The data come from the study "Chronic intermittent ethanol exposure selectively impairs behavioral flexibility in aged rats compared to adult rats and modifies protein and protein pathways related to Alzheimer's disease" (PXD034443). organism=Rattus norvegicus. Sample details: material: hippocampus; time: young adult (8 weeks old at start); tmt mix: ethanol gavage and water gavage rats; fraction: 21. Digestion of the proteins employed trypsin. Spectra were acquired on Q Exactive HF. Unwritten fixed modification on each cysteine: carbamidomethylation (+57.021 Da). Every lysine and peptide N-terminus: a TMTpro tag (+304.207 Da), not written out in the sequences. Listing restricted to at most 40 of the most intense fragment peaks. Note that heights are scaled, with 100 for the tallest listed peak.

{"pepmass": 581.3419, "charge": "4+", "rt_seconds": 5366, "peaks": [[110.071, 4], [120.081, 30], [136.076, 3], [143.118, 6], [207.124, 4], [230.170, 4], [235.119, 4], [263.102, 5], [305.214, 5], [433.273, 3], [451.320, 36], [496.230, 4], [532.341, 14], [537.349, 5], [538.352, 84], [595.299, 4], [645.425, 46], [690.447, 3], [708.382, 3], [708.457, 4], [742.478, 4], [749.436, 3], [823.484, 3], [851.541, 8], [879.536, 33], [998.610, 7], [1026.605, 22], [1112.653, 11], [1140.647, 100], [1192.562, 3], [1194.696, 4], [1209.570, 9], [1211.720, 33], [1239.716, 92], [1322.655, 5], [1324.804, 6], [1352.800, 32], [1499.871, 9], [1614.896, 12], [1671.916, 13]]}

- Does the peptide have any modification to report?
  No reportable modification.

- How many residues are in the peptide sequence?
  Residue count: 16.

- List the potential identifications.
  1) GAVLPHFNVLFDGLSK 0.99

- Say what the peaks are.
  Imm-H at 110.071, Imm-F at 120.081, internal PH-CO at 207.124, internal PH at 235.119, internal FD at 263.102, whole tag at 305.214, b2 at 433.273, y1 at 451.320, internal PHFN at 496.230, b3 at 532.341, y2 at 538.352, internal PHFNV at 595.299, b4 at 645.425, y4-H2O at 690.447, internal PHFNVL at 708.382, y4 at 708.457, b5 at 742.478, y5 at 823.484, a6 at 851.541, b6 at 879.536, a7 at 998.610, b7 at 1026.605, a8 at 1112.653, b8 at 1140.647, a9 at 1211.720, b9 at 1239.716, a10 at 1324.804, b10 at 1352.800, b11 at 1499.871, b12 at 1614.896, b13 at 1671.916

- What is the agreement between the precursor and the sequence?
  Error in ppm: -0.3 (calculated m/z 581.3421).

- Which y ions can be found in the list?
  y1, y2, y4 and y5.

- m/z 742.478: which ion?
  At m/z 742.478: b5, corresponding to the first 5 residues (GAVLP), charge 1+.

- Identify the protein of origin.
  Protein VAC14 homolog (Vac14, Q80W92), residues 126 to 141.